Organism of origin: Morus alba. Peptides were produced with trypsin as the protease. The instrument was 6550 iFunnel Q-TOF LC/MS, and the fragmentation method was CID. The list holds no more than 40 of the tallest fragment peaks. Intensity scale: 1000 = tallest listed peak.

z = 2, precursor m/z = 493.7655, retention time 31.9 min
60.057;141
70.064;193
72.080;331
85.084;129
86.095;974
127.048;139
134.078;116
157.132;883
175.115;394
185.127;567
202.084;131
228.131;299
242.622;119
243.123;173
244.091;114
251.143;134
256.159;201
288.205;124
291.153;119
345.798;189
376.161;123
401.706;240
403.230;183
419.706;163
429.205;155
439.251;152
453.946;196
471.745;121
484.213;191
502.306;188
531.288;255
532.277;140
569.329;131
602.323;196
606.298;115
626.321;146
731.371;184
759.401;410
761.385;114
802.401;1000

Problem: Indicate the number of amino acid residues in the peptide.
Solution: 9 residues in total.

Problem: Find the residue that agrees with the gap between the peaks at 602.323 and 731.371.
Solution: Here the gap is 129.048, a match for glutamate (E) with its residue mass of 129.043.

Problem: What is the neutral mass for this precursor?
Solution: The neutral mass is 985.516 Da, from (m/z − 1.00728) × 2.

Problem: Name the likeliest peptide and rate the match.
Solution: ALAEALNER (99%)

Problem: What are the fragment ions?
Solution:
y(4): 531.288
y(5): 602.323
y(6): 731.371
y(7): 802.401
y(7)^2+: 401.706
b(2): 185.127
b(6): 569.329
a(2): 157.132
internal NE: 244.091
imm L/I: 86.095

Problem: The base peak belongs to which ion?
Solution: The peak at m/z 802.401 is the ion y(7), which here means the last 7 residues (AEALNER), charge 1+.

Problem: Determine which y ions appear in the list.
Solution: y4, y5, y6 and y7.

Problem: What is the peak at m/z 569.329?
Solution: m/z 569.329 represents b(6), namely the first 6 residues (ALAEAL), charge 1+.

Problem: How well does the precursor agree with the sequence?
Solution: Theoretical m/z 493.7669; mass error -2.8 ppm.